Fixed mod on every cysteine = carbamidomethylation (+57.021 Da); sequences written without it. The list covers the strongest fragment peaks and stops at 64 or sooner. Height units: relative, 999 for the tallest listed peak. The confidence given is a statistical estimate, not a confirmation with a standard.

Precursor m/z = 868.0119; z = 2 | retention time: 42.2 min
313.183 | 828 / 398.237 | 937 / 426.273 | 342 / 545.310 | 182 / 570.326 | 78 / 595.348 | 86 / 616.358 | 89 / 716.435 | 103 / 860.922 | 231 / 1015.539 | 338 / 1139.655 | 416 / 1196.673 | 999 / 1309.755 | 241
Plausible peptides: {"IAQIIGPVLDVAFPPGK": 0.90}
Modified residues: none
Calculated monoisotopic mass: 1734.0080 Da
Precursor mass error: +0.7 ppm
Share of listed intensity explained: 84%
Observed mass: 1734.009 Da
Order taken from the database: I1-Q3, P7-A12, P14-K17
Labelled peaks: b3 313.183, y4 398.237, b4 426.273, y5 545.310, y11^2 570.326, PVLDVA internal 595.348, y11 1139.655, y12 1196.673, y13 1309.755

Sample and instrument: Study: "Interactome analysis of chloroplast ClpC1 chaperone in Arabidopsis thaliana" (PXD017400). Sample origin: Arabidopsis thaliana. Proteins were subjected to digestion with trypsin. MS/MS acquired on Q Exactive.